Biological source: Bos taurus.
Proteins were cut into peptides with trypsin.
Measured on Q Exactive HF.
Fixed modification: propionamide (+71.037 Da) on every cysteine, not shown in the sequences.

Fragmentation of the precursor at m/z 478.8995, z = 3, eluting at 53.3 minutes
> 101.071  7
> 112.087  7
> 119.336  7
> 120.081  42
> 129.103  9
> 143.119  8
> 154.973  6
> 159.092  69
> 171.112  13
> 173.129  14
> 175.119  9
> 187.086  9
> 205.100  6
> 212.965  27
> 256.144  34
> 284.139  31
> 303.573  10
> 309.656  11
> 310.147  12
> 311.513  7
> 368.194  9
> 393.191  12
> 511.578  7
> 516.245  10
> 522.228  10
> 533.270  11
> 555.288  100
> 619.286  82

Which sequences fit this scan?
LGFSQPWPEAM[Oxidation]R [firm]

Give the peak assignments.
555.288 [y5-64], 619.286 [y5], 159.092 [immonium W], 120.081 [immonium F], 256.144 [int PW-28], 284.139 [int PW], 171.112 [b2], 393.191 [y3], 310.147 [y5^2], 533.270 [b5], 522.228 [y4], 516.245 [b5-17], 175.119 [y1], 143.119 [a2], 101.071 [immonium Q], 112.087 [immonium R-17]

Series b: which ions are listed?
b2 and b5.

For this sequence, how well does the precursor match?
The calculated m/z equals 478.8993; accordingly, the error equals +0.3 ppm.